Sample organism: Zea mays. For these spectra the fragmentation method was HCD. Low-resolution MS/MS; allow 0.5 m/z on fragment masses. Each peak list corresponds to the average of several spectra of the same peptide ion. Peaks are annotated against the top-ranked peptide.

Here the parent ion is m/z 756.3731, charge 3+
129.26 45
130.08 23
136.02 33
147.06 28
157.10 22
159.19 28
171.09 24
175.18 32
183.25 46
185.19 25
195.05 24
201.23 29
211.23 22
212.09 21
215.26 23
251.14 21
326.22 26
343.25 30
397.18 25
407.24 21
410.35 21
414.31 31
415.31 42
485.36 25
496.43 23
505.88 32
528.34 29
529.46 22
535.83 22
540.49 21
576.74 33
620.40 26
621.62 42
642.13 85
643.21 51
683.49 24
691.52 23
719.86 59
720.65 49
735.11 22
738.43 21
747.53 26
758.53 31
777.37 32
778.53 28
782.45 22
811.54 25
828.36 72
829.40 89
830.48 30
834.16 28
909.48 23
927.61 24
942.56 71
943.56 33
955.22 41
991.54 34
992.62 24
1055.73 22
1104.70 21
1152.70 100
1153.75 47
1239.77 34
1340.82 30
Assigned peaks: 147.06: y1 +K, 415.31: y3 +HM, 528.34: y4 +L, 758.53: y6 +DD, 829.40: y7 +A, 942.56: y8 +L, 1055.73: y9 +L, 1152.70: y10 +P, 576.74: y10^2, 1239.77: y11 +S, 620.40: y11^2, 1340.82: y12 +T, 343.25: b3 +NPM, 414.31: b4 +A, 828.36: b8, 719.86: b14^2, 129.26: y1-H2O, 326.22: b3-NH3, 909.48: b9-H2O, 505.88: b10-H2O^2, 485.36: a5, 397.18: b4-NH3 or y3-H2O, 811.54: y7-H2O or b8-NH3, 927.61: b9 or y17^2, 830.48: y7+i, 943.56: y8+i, 1153.75: y10+i
Candidate: NPMAVEDAVTSPLLADDLHMK
Posterior probability: 99%
Not ruled out: none found
Modifications: none
Chemical formula: C97H159N25O33S2
Calculated monoisotopic mass: 2266.0974 Da
Backbone bonds with an ion: 13 of 20
Order not fixed by the main ion series: N1-M3, V5-A8, H19-M20